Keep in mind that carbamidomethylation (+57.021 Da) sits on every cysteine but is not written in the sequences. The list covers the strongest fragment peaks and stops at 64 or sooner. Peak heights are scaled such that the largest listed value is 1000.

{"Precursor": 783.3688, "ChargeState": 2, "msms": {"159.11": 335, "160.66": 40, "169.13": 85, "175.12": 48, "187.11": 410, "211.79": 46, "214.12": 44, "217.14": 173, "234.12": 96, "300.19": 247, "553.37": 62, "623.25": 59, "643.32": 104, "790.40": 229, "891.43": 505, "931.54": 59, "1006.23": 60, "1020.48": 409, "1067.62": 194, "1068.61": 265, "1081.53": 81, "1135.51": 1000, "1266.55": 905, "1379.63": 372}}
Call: SVLMDETFFTGYR, 99%
Molecular formula: C71H104N16O22S | Monoisotopic mass: 1564.7232 Da | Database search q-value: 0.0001 | Precursor neutral mass: 1564.723 Da | Order taken from the database: S1-V2, F9-Y12
Explained peaks: y9 (1135.51) | y10 (1266.55) | y7 (891.43) | b2 (187.11) | y8 (1020.48) | y11 (1379.63) | a2 (159.11) | b3 (300.19) | y6 (790.40) | y5 (643.32) | y1 (175.12)

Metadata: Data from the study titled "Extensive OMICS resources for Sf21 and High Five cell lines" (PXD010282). Species listed for the study: Spodoptera frugiperda and Trichoplusia ni. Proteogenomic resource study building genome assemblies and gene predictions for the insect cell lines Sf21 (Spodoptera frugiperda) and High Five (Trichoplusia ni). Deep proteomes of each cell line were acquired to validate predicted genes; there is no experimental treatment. Digested with trypsin. The software merged each recognised isotope cluster into one peak at charge 1.